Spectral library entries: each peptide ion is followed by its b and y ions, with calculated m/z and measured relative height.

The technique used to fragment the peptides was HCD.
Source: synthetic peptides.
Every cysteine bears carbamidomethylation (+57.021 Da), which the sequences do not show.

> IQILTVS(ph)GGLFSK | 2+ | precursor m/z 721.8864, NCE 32
147.113	60	y1
234.145	80	y2
242.150	999	b2
355.234	340	b3
381.213	70	y3
468.318	30	b4
488.231	20	y9(2+)
494.297	30	y4
551.319	20	y5
608.340	120	y6
665.344	80	y12(2+)
775.339	90	y7
975.455	160	y9
1088.539	160	y10
1201.623	140	y11

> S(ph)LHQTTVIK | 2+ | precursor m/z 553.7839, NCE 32
147.113	999	y1
260.197	649	y2
359.265	50	y3
413.743	759	y7(2+)
418.149	100	b3
460.313	60	y4
470.285	80	y8(2+)
546.207	50	b4
561.361	190	y5
647.255	40	b5
689.419	629	y6
748.303	80	b6
826.478	170	y7
847.371	100	b7
960.455	20	b8

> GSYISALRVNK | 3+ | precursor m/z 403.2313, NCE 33
131.081	150	y2(2+)
145.061	140	b2
147.113	110	y1
261.156	60	y2
308.124	20	b3
315.208	30	y5(2+)
350.727	110	y6(2+)
360.224	40	y3
394.243	549	y7(2+)
450.785	240	y8(2+)
516.325	80	y4
532.317	20	y9(2+)
629.409	190	y5
700.446	280	y6
787.478	999	y7
900.562	60	y8

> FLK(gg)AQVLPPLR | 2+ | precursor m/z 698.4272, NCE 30
175.119	90	y1
261.160	50	b2
288.203	10	y2
385.256	60	y3
482.309	999	y4
503.298	310	b3
568.351	170	y9(2+)
574.335	90	b4
595.393	270	y5
624.893	50	y10(2+)
694.461	210	y6
702.393	50	b5
801.462	80	b6
822.520	340	y7
893.557	629	y8
914.546	180	b7
1011.599	10	b8
1135.695	130	y9